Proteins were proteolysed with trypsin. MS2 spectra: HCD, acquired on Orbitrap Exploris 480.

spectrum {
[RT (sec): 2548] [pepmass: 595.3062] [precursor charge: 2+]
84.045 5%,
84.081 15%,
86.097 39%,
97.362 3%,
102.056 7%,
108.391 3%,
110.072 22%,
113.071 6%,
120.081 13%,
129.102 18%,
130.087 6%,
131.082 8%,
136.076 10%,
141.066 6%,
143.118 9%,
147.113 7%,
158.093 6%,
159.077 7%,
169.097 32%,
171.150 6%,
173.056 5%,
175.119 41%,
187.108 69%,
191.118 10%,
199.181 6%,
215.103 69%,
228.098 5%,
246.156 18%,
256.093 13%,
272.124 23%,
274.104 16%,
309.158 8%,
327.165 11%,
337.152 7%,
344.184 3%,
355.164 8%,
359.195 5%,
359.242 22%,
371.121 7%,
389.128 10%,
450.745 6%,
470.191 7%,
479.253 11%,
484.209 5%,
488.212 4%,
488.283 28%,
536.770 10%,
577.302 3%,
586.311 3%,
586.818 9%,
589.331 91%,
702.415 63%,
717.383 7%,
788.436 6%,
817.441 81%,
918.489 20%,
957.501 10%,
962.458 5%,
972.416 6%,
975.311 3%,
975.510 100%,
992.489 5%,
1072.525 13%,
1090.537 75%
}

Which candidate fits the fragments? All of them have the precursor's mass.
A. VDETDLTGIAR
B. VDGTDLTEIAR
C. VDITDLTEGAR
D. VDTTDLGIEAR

Choice B (VDGTDLTEIAR).

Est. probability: 99%
Ions assigned:
mz,ion
84.045,imm. E-H2O
86.097,imm. L/I
102.056,imm. E
131.082,int(GT-CO)
141.066,int(GT-H2O)
158.093,y1-NH3
159.077,int(GT)
173.056,int(DG)
175.119,y1
187.108,a2
215.103,b2
246.156,y2
256.093,int(DGT-H2O)
272.124,b3
274.104,int(DGT)
344.184,int(LTE)
355.164,b4-H2O
359.242,y3
389.128,int(DGTD)
450.745,y8-H2O++
470.191,b5-H2O
479.253,y9-H2O++
488.283,y4
536.770,y10-H2O++
589.331,y5
702.415,y6
817.441,y7
918.489,y8
957.501,y9-H2O
975.510,y9
1072.525,y10-H2O
1090.537,y10